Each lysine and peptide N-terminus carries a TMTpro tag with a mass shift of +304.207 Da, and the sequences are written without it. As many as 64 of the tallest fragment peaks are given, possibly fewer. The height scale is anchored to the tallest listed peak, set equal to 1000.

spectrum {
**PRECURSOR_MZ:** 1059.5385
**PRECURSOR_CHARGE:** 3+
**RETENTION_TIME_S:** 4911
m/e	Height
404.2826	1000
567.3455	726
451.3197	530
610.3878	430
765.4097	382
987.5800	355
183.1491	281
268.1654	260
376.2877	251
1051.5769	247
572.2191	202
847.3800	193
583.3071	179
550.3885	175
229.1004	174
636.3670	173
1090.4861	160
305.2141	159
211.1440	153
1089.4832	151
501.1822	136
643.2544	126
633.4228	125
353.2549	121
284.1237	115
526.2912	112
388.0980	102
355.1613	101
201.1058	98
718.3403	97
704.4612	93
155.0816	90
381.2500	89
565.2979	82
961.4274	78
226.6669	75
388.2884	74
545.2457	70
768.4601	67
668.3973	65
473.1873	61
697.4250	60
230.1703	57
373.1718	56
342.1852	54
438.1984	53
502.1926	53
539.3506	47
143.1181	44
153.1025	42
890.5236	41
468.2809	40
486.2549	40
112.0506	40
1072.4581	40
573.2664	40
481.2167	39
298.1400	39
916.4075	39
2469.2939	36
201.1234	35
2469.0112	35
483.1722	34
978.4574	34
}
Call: VYC[+47.9847]ENQPMLPIGLSDIPGEAM[+15.9949]VK
Posterior probability: 90%
Modifications: trioxidation on C3 and oxidation on M21 | Error: -5.2 ppm | Intensity explained: 71% | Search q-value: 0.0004 | From protein: Casein kinase II subunit beta (CSNK2B, P67870) | Position in protein: 112-134 | Stretches of unproven order: P7-I16, P17-E19
Assigned peaks: 155.0816 int(PG) | 183.1491 int(LP-28) | 201.1058 int(PM-28) | 201.1234 int(LS) | 211.1440 int(LP) | 229.1004 int(PM) | 268.1654 int(PIG) | 284.1237 int(PGE) | 305.2141 intact tag | 342.1852 int(PML) | 355.1613 int(PGEA) | 373.1718 int(GLSD) | 376.2877 a1 | 381.2500 int(LPIG) | 404.2826 b1 | 451.3197 y1 | 468.2809 int(PIGLS) | 502.1926 int(PGEAM[+15.9949]) | 526.2912 y7(2+) | 539.3506 a2 | 550.3885 y2 | 567.3455 b2 | 583.3071 int(PIGLSD) | 633.4228 y3-64 | 697.4250 y3 | 704.4612 y4-64 | 718.3403 b3 | 768.4601 y4 | 847.3800 b4 | 890.5236 y6-64 | 961.4274 b5 | 987.5800 y7-64 | 1051.5769 y7 | 1072.4581 b6-17 | 1089.4832 b6 | 1090.4861 b6+i

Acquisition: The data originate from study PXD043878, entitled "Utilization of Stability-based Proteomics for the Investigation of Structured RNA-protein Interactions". Taxonomy: Homo sapiens. Sample details: strain: LNCaP; material: nuclear lysate. Proteolysis was carried out with trypsin. The fragmentation method was HCD, and the measurements were made on Orbitrap Exploris 480.